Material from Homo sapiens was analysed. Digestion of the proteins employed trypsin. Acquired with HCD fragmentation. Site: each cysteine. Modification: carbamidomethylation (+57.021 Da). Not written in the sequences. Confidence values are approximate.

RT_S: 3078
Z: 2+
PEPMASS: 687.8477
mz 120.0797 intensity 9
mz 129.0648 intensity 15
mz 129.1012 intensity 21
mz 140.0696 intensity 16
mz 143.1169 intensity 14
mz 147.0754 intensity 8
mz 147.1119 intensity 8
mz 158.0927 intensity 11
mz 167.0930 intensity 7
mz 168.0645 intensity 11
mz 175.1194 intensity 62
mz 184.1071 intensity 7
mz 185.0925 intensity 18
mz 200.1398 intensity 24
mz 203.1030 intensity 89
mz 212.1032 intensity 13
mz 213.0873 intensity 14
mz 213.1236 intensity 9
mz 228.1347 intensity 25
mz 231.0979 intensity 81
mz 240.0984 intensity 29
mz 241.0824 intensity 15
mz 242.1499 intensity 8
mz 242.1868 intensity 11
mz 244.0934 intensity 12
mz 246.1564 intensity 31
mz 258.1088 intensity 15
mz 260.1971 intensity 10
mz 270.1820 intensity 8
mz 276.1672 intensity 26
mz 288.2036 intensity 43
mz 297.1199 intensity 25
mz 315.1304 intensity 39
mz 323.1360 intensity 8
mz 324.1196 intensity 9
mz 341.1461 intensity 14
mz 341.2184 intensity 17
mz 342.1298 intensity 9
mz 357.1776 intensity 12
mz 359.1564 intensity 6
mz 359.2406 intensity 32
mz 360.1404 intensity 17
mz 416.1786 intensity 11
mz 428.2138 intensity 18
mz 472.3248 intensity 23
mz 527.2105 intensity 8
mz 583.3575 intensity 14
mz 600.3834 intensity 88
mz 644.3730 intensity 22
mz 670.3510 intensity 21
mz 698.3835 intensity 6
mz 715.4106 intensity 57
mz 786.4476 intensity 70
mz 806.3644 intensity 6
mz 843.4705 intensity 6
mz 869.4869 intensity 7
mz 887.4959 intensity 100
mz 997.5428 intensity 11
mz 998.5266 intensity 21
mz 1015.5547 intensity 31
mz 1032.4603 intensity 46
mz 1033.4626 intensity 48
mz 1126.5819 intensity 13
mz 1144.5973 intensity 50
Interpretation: TEQ[+0.9840]QTADQLLAR (very high, 99%)
Modifications: deamidation on Q3 | Formula: C56H95N17O23 | Calculated mass: 1373.6787 Da | Mass error: +1.6 ppm | Bonds covered: 10 of 11 | Species: Homo sapiens
Peak labels: 887.4959 is y8, 203.1030 is a2, 600.3834 is y5, 231.0979 is b2, 786.4476 is y7, 175.1194 is y1, 715.4106 is y6, 1144.5973 is y10, 315.1304 is internal ADQ, 359.2406 is y3, 1015.5547 is y9, 246.1564 is y2, 472.3248 is y4, 998.5266 is y9-NH3, 428.2138 is internal ADQL, 360.1404 is b3, 258.1088 is internal Q[+0.9840]Q, 583.3575 is y5-NH3, 213.0873 is b2-H2O, 341.1461 is internal Q[+0.9840]QT-H2O, 1126.5819 is y10-H2O, 244.0934 is internal DQ, 357.1776 is internal DQL, 997.5428 is y9-H2O, 158.0927 is y1-NH3, 416.1786 is internal QTAD, 342.1298 is b3-H2O, 242.1499 is internal QL, 869.4869 is y8-H2O, 698.3835 is y6-NH3, 359.1564 is internal Q[+0.9840]QT